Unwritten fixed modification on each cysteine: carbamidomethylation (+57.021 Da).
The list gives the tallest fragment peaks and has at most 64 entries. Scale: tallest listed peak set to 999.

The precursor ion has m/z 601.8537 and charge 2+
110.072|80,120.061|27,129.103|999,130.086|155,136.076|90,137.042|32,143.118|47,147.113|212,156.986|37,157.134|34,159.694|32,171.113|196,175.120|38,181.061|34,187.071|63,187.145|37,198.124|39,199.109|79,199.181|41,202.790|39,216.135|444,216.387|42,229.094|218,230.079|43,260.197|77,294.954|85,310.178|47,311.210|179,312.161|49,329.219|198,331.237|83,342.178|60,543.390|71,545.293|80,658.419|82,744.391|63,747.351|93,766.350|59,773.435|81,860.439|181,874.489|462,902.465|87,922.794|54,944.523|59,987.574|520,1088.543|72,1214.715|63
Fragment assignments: y(1) +K 147.11 | y(2) +L 260.20 | y(3) +A 331.24 | y(5) +LV 543.39 | y(6) +N(+0.98) 658.42 | y(7) +D 773.44 | y(8) +T 874.49 | y(9) +L 987.57 | b(2) +SK 216.14 | b(3) +L 329.22 | b(5) +TD 545.29 | y(1)-H2O 129.10 | y(1)-NH3 130.09 | b(2)-H2O 198.12 | b(2)-NH3 199.11 | b(3)-H2O 311.21 | VA-CO internal 143.12 | VA internal 171.11
Peptide: SKLTDN(+0.98)LVALK
ID confidence: 0.99
PTMs: deamidation on N6
Molecular formula: C53H95N13O18
Calculated mass: 1201.6918 Da
Backbone bonds with an ion: 8 of 10
Source protein: Cyclin-dependent kinase 16 (CDK16, Q00536)
Residues: 184-194
Protein's organism: Homo sapiens
Precursor neutral mass: 1201.693 Da

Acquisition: Biological source: Homo sapiens. Digest: trypsin. Note that fragmentation was by HCD.